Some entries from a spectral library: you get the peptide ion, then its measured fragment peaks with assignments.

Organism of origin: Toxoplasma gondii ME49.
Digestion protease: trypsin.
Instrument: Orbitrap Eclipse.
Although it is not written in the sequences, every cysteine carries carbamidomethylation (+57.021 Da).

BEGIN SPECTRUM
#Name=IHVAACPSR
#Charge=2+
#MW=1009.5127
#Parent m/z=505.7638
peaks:
86.096 ... 3 = immonium L/I
110.071 ... 14 = immonium H
129.102 ... 2
138.066 ... 2
147.113 ... 1
166.061 ... 26
175.119 ... 3 = y_1
178.134 ... 3
207.160 ... 1
209.139 ... 9 = int(HV-CO)
223.155 ... 12 = a_2
234.124 ... 17
237.135 ... 9 = int(HV)
251.150 ... 53 = b_2
275.171 ... 1
290.160 ... 1
332.208 ... 1 = b_3-H2O
336.166 ... 1
342.177 ... 6 = y_3-NH3
350.219 ... 15 = b_3
359.204 ... 4 = y_3
421.259 ... 1 = b_4
449.222 ... 40 = y_8 2+
488.243 ... 1
492.287 ... 1
496.761 ... 1 = precursor-H2O 2+
502.209 ... 2 = y_4-NH3
519.234 ... 3 = y_4
590.271 ... 13 = y_5
647.297 ... 1
661.307 ... 66 = y_6
710.386 ... 1
742.361 ... 1 = y_7-H2O
743.352 ... 1 = y_7-NH3
760.375 ... 100 = y_7
897.432 ... 3 = y_8
END SPECTRUM
Probability: 99%

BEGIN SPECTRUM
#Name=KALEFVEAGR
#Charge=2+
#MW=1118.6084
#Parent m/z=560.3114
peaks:
84.080 ... 34 = immonium K-NH3
86.096 ... 80 = immonium L/I
101.071 ... 10
102.055 ... 13 = immonium E
103.659 ... 7
105.924 ... 7
110.071 ... 17
116.070 ... 7
120.080 ... 42 = immonium F
129.102 ... 62
130.086 ... 26
145.098 ... 8
147.113 ... 32
157.133 ... 58
158.093 ... 12 = y_1-NH3
168.642 ... 9
173.093 ... 14
175.119 ... 44 = y_1
185.128 ... 58
187.145 ... 11
201.087 ... 31
207.056 ... 11
215.138 ... 11
219.149 ... 30
221.011 ... 10
247.144 ... 22
303.181 ... 13 = y_3
314.172 ... 11 = int(ALE)
317.219 ... 14
318.124 ... 13
335.150 ... 27
433.244 ... 15
454.229 ... 11
464.194 ... 24
472.251 ... 13
487.325 ... 12
531.290 ... 14 = y_5
542.277 ... 27
543.258 ... 16
551.299 ... 19 = precursor-H2O 2+
577.277 ... 48
633.303 ... 20
646.353 ... 16
648.317 ... 48
663.322 ... 25
669.645 ... 16
678.359 ... 32 = y_6
727.843 ... 33
735.348 ... 100
761.433 ... 14
774.412 ... 17
775.394 ... 13
784.387 ... 26
806.385 ... 81
819.903 ... 13
860.429 ... 62
873.480 ... 28
920.482 ... 53 = y_8
928.435 ... 17
935.427 ... 99
945.509 ... 33 = b_9
973.508 ... 32 = y_9-H2O
991.520 ... 74 = y_9
1006.463 ... 51
END SPECTRUM
Probability: 99%